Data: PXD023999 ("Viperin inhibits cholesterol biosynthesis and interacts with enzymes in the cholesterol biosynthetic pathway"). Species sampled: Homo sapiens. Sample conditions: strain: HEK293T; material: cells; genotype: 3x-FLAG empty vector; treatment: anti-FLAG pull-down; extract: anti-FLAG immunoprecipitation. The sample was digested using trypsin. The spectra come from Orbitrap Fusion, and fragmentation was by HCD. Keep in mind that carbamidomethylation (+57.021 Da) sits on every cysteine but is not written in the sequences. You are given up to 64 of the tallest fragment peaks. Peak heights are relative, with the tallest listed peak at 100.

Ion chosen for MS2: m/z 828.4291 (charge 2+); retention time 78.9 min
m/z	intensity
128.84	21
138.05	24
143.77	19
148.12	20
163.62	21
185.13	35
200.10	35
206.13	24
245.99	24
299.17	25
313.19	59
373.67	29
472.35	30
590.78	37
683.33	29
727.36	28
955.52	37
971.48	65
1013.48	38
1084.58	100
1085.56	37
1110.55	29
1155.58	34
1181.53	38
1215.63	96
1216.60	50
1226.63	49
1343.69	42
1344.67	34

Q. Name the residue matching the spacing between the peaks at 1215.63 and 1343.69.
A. The distance between the peaks is 128.06, which fits the residue mass of glutamine (Q), 128.06.

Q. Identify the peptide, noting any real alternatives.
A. LAQQMENRPSVQAAL
Estimated confidence: 0.99
Alternatives: nothing close

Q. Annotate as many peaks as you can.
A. 955.52 (y9), 1084.58 (y10), 1215.63 (y11), 1343.69 (y12), 185.13 (b2), 313.19 (b3), 971.48 (b8), 727.36 (b13++), 683.33 (b6-H2O), 200.10 (AQ internal)

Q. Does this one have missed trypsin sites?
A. None were missed.

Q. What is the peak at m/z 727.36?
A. The ion b13++ accounts for m/z 727.36: the first 13 residues (LAQQMENRPSVQA), charge 2+.

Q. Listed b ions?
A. b2, b3, b8 and b13.

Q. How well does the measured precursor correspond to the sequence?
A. Theoretical m/z 828.4303; mass error -1.5 ppm.